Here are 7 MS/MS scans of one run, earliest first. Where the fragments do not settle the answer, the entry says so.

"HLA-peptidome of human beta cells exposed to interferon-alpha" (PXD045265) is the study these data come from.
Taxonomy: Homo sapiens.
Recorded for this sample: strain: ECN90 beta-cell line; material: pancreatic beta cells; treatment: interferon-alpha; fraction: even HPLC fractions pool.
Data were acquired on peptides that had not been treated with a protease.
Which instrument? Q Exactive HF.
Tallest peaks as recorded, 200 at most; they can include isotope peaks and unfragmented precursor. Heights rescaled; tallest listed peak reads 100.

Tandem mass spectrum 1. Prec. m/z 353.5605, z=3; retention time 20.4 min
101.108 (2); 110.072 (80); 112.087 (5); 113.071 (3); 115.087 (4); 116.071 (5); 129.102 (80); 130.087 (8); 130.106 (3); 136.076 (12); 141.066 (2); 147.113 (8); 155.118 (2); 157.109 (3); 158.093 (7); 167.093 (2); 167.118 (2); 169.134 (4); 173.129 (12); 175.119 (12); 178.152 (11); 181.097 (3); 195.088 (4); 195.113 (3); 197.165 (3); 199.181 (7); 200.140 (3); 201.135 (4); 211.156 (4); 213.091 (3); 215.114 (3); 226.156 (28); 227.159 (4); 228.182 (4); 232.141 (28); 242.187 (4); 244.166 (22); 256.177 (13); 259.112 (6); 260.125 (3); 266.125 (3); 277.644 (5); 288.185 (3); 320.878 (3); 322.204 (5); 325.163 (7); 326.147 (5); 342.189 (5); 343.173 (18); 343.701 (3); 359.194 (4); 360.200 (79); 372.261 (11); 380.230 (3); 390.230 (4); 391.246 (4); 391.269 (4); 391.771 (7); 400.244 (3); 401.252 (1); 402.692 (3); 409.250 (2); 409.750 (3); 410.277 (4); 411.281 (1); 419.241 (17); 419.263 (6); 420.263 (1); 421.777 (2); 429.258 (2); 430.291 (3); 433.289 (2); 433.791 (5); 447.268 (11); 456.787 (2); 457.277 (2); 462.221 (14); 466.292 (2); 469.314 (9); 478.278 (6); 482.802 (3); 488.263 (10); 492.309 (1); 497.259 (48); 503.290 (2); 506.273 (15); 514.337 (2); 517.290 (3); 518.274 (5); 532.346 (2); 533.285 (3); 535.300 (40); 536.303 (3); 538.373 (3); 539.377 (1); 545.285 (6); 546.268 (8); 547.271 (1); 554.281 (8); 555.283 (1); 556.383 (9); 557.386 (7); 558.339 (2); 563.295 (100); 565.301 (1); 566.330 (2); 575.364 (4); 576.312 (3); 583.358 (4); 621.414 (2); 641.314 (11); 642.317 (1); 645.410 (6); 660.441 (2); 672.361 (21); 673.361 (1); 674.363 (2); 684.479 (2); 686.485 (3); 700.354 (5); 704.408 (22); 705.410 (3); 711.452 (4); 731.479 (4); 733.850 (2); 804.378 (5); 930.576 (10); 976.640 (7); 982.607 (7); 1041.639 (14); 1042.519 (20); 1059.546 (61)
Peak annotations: 129.10 -> y1-H2O; 704.41 -> y6; 447.27 -> y4; 930.58 -> y8; 147.11 -> y1; 130.09 -> y1-NH3; 112.09 -> immonium R-NH3; 169.13 -> b3-H2O++; 242.19 -> b2; 575.36 -> y5; 130.11 -> y1-H2O M+1; 288.19 -> y5++; 400.24 -> y7-H2O++; 343.70 -> y6-H2O++; 705.41 -> y6 M+1; 558.34 -> y5-NH3; 457.28 -> y8-NH3++; 101.11 -> a1; 409.25 -> y7++; 456.79 -> b8++; 429.26 -> y4-H2O
Proposed peptides:
1. KLIEKSRGK - fairly high, 90%
Intensity explained: 15%
Protein: Tight junction protein 2 (TJP2, Q9UDY2)
Neutral mass: 1057.660 Da
Probably co-isolated: RVYSGHQGR/3 at m/z 353.85, with 175.12 -> y1; 232.14 -> y2; 256.18 -> b2; 360.20 -> y3; 419.24 -> b3; 497.26 -> y4; 506.27 -> b4; 554.28 -> y5; 563.30 -> b5; 641.31 -> y6; 700.35 -> b6; 804.38 -> y7

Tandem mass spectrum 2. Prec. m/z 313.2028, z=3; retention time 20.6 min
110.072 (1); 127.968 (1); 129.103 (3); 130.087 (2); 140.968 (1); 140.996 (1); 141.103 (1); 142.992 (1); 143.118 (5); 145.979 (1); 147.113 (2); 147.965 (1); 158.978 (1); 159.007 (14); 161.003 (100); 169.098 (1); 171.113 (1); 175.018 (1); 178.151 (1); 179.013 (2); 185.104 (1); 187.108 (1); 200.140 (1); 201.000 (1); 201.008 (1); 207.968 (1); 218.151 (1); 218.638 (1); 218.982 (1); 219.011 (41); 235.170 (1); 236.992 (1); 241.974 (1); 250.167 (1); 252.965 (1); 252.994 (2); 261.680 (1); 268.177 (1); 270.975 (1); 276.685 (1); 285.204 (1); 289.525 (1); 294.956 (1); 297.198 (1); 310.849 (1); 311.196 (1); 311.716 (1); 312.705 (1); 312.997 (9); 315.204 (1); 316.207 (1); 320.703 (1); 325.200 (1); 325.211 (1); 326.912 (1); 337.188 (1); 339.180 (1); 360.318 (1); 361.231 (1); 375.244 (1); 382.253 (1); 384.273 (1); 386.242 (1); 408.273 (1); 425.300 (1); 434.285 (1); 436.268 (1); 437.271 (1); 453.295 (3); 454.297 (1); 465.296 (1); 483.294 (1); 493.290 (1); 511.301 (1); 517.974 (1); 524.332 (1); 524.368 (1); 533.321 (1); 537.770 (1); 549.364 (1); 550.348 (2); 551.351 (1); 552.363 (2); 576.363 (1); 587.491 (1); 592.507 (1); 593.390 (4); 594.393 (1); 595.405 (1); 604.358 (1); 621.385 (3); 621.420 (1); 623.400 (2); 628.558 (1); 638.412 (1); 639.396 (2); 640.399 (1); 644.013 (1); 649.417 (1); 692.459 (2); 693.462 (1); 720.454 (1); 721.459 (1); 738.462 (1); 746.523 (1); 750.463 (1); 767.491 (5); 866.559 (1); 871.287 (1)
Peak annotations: 767.49 -> y7; 143.12 -> a2; 129.10 -> y1-H2O; 692.46 -> a7; 623.40 -> b6; 130.09 -> y1-NH3; 147.11 -> y1; 639.40 -> y6; 552.36 -> b5; 315.20 -> y3; 720.45 -> b7; 595.41 -> a6; 866.56 -> y8; 750.46 -> y7-NH3; 524.37 -> a5; 483.29 -> y5; 218.15 -> y2; 171.11 -> b2; 141.10 -> b3-H2O++; 276.69 -> b5++; 693.46 -> a7 M+1; 289.53 -> y8+++; 386.24 -> y4; 200.14 -> y2-H2O; 640.40 -> y6 M+1; 316.21 -> y3 M+1; 721.46 -> b7 M+1
Proposed peptides:
1. AVKRPAPAK - fairly high, 90%
Intensity explained: 15%
Protein: RNA-binding protein 28 (RBM28, Q9NW13)
Neutral mass: 936.587 Da

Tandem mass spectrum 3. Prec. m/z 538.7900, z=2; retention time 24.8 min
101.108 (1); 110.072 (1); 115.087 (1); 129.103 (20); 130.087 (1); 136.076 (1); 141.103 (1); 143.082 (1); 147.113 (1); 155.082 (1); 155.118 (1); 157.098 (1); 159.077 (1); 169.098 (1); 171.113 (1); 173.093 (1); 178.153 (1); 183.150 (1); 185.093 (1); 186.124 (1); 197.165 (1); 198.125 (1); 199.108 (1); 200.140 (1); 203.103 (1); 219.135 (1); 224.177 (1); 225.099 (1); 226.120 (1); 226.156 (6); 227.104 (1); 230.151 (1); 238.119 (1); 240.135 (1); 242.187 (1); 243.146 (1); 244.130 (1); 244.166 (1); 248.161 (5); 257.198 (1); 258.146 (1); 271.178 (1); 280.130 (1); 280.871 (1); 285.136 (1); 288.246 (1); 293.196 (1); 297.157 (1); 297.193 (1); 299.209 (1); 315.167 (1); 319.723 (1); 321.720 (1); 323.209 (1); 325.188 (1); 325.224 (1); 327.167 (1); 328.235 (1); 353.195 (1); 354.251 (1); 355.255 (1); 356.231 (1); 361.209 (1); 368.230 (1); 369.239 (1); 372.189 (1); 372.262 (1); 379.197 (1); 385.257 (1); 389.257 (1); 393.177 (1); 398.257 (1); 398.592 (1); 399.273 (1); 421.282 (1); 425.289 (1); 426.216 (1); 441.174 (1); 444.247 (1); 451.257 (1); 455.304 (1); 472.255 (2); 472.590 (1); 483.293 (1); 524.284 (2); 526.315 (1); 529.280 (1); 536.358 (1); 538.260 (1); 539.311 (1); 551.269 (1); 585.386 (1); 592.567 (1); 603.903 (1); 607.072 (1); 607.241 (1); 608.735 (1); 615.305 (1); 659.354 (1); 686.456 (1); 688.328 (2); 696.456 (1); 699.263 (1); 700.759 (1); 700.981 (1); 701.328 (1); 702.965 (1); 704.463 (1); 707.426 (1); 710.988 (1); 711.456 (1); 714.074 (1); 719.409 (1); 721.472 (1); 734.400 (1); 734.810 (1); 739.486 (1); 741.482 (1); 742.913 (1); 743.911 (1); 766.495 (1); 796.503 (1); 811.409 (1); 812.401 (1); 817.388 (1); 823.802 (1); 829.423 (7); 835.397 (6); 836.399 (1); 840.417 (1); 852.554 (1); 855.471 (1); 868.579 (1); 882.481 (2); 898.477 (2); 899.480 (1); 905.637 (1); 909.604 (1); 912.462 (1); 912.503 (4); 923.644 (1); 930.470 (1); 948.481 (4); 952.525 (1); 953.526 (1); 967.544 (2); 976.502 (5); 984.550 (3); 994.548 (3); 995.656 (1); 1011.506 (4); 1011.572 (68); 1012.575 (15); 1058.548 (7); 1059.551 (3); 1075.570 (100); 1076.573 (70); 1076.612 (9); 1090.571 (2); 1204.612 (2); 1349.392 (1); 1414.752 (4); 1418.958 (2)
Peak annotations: 1076.57 -> parent; 129.10 -> y1-H2O; 829.42 -> b7; 835.40 -> y7; 248.16 -> y2; 948.48 -> y8; 688.33 -> y6; 551.27 -> y5; 930.47 -> b8; 147.11 -> y1; 526.32 -> b4; 130.09 -> y1-NH3; 230.15 -> y2-H2O; 242.19 -> b2; 912.46 -> b8-H2O; 811.41 -> b7-H2O; 389.26 -> b3; 110.07 -> immonium H; 812.40 -> b7-NH3; 817.39 -> y7-H2O; 224.18 -> b2-H2O; 101.11 -> a1; 836.40 -> y7 M+1
Proposed peptides:
1. KLFHSTDTK - medium, 80%
2. KIFSESHKT - very low, 10%
More than one peptide fits the precursor and some of the fragments.
Neutral mass: 1075.565 Da

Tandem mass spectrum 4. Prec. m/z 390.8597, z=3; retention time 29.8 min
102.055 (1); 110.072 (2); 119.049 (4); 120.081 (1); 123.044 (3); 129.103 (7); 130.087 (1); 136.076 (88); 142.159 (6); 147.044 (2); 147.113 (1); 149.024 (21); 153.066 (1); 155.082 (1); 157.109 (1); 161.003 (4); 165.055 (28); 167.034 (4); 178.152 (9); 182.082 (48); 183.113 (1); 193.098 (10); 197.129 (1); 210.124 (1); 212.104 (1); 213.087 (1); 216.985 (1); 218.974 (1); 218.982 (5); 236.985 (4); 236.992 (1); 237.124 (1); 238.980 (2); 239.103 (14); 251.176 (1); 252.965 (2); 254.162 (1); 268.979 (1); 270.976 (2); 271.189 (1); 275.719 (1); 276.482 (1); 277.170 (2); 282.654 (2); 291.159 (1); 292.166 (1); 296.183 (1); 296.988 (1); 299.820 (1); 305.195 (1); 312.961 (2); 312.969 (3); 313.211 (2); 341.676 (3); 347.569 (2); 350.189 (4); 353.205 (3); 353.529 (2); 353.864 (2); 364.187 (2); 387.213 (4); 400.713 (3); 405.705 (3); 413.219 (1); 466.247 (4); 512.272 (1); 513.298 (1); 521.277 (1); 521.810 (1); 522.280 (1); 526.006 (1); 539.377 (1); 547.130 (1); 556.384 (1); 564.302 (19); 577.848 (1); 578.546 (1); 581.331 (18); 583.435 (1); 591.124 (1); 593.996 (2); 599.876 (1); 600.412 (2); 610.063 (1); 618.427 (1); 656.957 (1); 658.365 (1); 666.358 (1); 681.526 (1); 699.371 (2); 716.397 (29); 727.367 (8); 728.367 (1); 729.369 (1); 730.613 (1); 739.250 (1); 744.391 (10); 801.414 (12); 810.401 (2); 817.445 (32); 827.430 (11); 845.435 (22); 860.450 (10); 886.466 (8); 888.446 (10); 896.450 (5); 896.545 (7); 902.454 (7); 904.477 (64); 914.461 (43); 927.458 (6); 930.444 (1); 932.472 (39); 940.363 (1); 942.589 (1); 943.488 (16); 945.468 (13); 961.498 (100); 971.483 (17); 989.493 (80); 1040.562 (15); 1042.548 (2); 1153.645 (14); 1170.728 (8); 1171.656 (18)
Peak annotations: 961.50 -> a9; 136.08 -> immonium Y; 989.49 -> b9; 904.48 -> a8; 182.08 -> y1; 914.46 -> b8-H2O; 932.47 -> b8; 817.45 -> a7; 716.40 -> a6; 845.44 -> b7; 564.30 -> b5-NH3; 581.33 -> b5; 971.48 -> b9-H2O; 239.10 -> y2; 827.43 -> b7-H2O; 744.39 -> b6; 727.37 -> b6-NH3; 353.21 -> b3-NH3; 364.19 -> b6-NH3++; 282.65 -> b5-NH3++; 313.21 -> b2; 296.18 -> b2-NH3; 155.08 -> GP internal; 157.11 -> b2++; 212.10 -> PN internal; 728.37 -> b6-NH3 M+1
Proposed peptides:
1. RRGPNYTSGY - high, 99%
Intensity explained: 65%
Protein: RNA-binding protein FXR1 (FXR1, P51114)
Neutral mass: 1169.557 Da

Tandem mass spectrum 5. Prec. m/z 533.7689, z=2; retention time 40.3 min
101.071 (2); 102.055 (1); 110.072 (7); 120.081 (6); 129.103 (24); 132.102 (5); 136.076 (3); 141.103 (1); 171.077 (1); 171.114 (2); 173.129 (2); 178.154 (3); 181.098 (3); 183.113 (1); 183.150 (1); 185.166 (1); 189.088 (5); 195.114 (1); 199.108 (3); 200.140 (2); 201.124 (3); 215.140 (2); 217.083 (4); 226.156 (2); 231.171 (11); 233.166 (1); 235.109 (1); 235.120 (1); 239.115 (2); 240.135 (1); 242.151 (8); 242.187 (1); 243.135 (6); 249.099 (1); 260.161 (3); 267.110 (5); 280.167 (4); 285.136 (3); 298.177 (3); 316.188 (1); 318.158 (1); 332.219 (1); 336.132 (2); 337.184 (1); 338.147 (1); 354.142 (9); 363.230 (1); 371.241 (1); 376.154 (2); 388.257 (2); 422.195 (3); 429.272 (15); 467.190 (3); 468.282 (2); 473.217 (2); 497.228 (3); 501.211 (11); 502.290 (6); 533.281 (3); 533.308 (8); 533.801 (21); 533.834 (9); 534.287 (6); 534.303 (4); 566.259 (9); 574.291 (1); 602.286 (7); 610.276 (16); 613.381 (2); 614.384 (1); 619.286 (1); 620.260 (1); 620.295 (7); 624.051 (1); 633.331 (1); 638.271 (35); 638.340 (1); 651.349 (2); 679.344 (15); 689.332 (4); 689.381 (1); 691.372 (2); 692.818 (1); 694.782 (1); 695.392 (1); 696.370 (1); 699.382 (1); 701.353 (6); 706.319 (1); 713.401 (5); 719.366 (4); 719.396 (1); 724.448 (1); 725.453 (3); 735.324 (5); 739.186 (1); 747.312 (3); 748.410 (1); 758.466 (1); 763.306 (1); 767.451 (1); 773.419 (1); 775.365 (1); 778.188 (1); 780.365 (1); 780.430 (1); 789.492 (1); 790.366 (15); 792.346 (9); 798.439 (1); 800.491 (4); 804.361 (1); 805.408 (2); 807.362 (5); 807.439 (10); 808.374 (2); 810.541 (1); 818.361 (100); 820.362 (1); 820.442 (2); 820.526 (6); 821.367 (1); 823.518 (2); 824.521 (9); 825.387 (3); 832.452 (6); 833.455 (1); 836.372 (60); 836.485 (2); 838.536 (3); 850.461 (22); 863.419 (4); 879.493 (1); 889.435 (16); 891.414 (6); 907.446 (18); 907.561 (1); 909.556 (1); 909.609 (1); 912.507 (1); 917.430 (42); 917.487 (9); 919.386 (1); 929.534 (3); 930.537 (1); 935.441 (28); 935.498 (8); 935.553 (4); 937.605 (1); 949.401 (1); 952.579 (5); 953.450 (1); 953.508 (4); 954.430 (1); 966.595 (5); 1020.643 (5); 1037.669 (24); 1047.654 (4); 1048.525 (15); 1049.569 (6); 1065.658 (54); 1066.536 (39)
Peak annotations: 818.36 -> b7-H2O; 836.37 -> b7; 917.43 -> b8-H2O; 1066.54 -> parent; 638.27 -> b5; 935.44 -> b8; 850.46 -> y7; 907.45 -> a8; 610.28 -> a5; 429.27 -> y4; 501.21 -> b4; 231.17 -> y2; 354.14 -> b3; 110.07 -> immonium H; 832.45 -> y7-H2O; 120.08 -> immonium F; 267.11 -> EH internal; 132.10 -> y1; 189.09 -> a2; 735.32 -> b6; 713.40 -> y6; 217.08 -> b2; 280.17 -> PTV-H2O internal; 199.11 -> PT internal; 298.18 -> PTV internal; 181.10 -> PT-H2O internal; 422.20 -> HFH internal; 201.12 -> TV internal; 285.14 -> HF internal; 336.13 -> b3-H2O; 473.22 -> a4; 239.12 -> EH-CO internal; 173.13 -> TV-CO internal; 808.37 -> a7; 171.11 -> PT-CO internal; 102.06 -> immonium E; 620.26 -> b5-H2O; 235.12 -> HP internal; 249.10 -> EH-H2O internal; 695.39 -> y6-H2O; 332.22 -> y3; 183.11 -> TV-H2O internal; 833.46 -> y7-H2O M+1
Proposed peptides:
1. SEHFHPTVI - high, 99%
Intensity explained: 51%
Protein: Terminal nucleotidyltransferase 5C (TENT5C, Q5VWP2)
Neutral mass: 1065.523 Da

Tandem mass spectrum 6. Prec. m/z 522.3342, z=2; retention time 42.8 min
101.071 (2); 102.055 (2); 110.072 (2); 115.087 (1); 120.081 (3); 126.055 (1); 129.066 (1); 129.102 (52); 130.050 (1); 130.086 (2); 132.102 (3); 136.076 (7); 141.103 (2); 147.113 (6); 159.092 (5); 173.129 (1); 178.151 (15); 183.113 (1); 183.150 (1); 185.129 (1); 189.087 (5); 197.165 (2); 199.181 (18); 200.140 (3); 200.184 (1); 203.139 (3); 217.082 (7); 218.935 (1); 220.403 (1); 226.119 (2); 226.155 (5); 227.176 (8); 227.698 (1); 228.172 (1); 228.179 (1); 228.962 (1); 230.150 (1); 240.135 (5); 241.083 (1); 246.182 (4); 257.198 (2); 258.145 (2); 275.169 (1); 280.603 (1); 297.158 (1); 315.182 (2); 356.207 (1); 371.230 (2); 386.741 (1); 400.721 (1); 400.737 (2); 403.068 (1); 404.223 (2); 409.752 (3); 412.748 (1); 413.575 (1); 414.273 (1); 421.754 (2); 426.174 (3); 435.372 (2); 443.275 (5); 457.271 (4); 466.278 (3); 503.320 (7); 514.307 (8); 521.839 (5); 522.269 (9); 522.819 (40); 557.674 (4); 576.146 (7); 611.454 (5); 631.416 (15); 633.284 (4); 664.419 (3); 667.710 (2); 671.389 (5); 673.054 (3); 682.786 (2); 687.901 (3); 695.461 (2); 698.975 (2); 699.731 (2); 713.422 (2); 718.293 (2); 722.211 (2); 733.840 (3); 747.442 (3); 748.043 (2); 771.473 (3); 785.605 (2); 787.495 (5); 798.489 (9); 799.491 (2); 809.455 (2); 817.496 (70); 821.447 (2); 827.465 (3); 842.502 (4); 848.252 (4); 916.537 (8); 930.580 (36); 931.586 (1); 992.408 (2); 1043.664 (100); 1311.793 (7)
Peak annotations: 1043.66 -> parent; 817.50 -> y7; 129.10 -> y1-H2O; 930.58 -> y8; 199.18 -> a2; 631.42 -> y6; 798.49 -> b7; 227.18 -> b2; 503.32 -> y5; 147.11 -> y1; 159.09 -> immonium W; 240.14 -> SAV-H2O internal; 246.18 -> y2; 130.09 -> y1-NH3; 799.49 -> b7 M+1; 400.74 -> y7-NH3++; 258.15 -> SAV internal; 228.17 -> y2-H2O; 228.18 -> b2 M+1; 931.59 -> y8 M+1; 200.18 -> a2 M+1
Proposed peptides:
1. ILWKSAVVK - high, 99%
Intensity explained: 55%
Protein: ADP-ribosylation factor-like protein 17 (ARL17A, Q8IVW1)
Neutral mass: 1042.654 Da

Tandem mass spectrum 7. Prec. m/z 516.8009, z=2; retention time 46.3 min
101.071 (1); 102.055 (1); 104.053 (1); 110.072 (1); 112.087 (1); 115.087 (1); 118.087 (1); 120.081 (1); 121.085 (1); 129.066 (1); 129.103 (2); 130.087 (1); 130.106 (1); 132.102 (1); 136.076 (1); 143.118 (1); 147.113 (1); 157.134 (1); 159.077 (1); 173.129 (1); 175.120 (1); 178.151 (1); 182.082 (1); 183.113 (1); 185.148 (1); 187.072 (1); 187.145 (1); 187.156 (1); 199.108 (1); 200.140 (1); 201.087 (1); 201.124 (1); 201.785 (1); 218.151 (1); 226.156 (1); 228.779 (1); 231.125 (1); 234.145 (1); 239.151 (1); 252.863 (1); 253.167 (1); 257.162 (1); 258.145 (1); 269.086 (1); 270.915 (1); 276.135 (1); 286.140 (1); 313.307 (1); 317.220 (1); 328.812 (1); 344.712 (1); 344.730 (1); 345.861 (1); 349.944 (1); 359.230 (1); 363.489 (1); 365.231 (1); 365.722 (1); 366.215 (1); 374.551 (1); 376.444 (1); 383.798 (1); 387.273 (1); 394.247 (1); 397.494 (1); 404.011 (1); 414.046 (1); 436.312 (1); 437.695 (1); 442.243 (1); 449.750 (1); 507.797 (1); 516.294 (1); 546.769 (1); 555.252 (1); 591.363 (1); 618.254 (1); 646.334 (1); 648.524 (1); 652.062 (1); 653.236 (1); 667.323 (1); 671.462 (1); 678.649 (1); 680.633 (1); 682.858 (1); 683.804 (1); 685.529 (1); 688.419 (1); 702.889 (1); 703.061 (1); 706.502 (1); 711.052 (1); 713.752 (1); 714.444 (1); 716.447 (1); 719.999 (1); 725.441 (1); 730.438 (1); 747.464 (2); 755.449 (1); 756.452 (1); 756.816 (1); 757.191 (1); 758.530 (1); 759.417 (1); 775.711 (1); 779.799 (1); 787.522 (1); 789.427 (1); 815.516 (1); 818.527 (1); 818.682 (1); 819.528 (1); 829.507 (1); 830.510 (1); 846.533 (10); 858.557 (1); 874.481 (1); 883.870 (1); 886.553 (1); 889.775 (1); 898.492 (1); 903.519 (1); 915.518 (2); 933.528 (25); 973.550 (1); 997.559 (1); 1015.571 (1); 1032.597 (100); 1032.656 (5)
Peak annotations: 1032.60 -> parent; 846.53 -> y7; 747.46 -> y6; 915.52 -> b8; 829.51 -> y7-NH3; 591.36 -> y5; 759.42 -> b7; 730.44 -> y6-NH3; 646.33 -> b6; 898.49 -> b8-NH3; 257.16 -> y2-NH3; 187.07 -> b2; 120.08 -> immonium F; 449.75 -> b8-NH3++; 507.80 -> parent-H2O++; 442.24 -> b4; 159.08 -> a2; 102.06 -> immonium E; 112.09 -> immonium R-NH3; 365.72 -> y6-NH3++; 387.27 -> y3; 286.14 -> b3; 118.09 -> y1; 121.09 -> immonium F M+1; 258.15 -> a3; 830.51 -> y7-NH3 M+1
Proposed peptides:
1. GEVRGFLRV - fairly high, 90%
Intensity explained: 71%
Protein: Kinesin-like protein KIF1B (KIF1B, O60333)
Neutral mass: 1031.587 Da